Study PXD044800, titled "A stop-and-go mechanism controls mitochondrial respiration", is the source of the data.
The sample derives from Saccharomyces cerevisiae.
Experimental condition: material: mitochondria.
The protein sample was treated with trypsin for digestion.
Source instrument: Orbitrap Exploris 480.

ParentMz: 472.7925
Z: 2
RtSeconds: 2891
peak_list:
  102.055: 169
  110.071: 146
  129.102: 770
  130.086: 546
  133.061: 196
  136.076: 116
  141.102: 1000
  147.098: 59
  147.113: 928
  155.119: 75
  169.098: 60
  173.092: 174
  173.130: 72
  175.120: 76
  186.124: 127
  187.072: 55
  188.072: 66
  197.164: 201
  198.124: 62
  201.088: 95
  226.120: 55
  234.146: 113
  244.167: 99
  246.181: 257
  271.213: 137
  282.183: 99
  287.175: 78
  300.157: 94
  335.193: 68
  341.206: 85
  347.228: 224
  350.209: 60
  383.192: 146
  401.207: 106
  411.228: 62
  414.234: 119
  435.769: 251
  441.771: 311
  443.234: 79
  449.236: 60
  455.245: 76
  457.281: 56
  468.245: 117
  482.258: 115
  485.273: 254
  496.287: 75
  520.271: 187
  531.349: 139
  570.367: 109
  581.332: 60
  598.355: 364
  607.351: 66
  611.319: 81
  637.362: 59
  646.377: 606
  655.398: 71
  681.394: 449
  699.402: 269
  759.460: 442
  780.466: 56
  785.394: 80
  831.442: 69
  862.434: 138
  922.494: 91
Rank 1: K[Carbamidomethyl]IDAITVK [50%]; or [Carbamidomethyl]-KIDAITVK [40%]
Protein: Cytochrome b-c1 complex subunit 1, mitochondrial (COR1, P07256)
Location: 409-416
Taxon: Saccharomyces cerevisiae
Observed mass: 943.570 Da
Explained peaks (best match): 129.102 [y1-H2O] | 130.086 [y1-NH3] | 147.113 [y1] | 187.072 [internal DA] | 246.181 [y2] | 271.213 [a2] | 282.183 [b2-NH3] | 300.157 [internal IDA] | 347.228 [y3] | 350.209 [b6 2+] | 414.234 [b3] | 468.245 [b4-NH3] | 485.273 [b4] | 531.349 [y5] | 581.332 [b5-NH3] | 598.355 [b5] | 646.377 [y6] | 681.394 [b6-H2O] | 699.402 [b6] | 759.460 [y7] | 780.466 [b7-H2O]